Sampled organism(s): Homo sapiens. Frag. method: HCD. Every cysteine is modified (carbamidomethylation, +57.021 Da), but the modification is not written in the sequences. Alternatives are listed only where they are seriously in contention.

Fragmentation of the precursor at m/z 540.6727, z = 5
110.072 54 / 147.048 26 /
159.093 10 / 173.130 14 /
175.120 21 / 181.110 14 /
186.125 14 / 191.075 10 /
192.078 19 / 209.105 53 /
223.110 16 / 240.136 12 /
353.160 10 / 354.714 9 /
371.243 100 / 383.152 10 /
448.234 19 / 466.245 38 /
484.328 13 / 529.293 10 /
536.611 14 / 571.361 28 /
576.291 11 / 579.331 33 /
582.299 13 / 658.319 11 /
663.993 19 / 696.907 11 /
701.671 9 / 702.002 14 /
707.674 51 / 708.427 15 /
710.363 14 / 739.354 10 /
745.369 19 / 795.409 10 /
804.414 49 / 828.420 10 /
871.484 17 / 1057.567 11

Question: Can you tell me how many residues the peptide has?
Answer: Its length is 23 residues.

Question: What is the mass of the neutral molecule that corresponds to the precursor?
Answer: Mass (neutral) 2698.327 Da, computed as (m/z − 1.00728) × 5.

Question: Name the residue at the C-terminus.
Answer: R, arginine.

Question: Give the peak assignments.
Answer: 175.120 [y1 +R]; 371.243 [y3 +PV]; 186.125 [y3²⁺]; 484.328 [y4 +L]; 571.361 [y5 +S]; 708.427 [y6 +H]; 354.714 [y6²⁺]; 871.484 [y7 +Y]; 1057.567 [y8 +W]; 529.293 [y8²⁺]; 804.414 [y13²⁺]; 536.611 [y13³⁺]; 582.299 [y14³⁺ +H]; 663.993 [y16³⁺ +MN]; 707.674 [y17³⁺ +M]; 745.369 [y18³⁺ +L]; 209.105 [b2 +AH]; 353.160 [b4 +GS]; 466.245 [b5 +L]; 579.331 [b6 +L]; 795.409 [y13-H2O²⁺]; 448.234 [b5-H2O]; 181.110 [a2]; 383.152 [internal-MNH]; 110.072 [imm H]; 159.093 [imm W]

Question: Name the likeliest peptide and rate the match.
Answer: AHGSLLMMNHPTNTHWYHSLPVR
Assignment confidence: very strong, 99%
Other contenders: -

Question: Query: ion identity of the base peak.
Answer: The signal at m/z 371.243 is annotated y3: the last 3 residues (PVR), charge 1+.

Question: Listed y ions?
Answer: y1, y3, y4, y5, y6, y7, y8, y13, y14, y16, y17 and y18.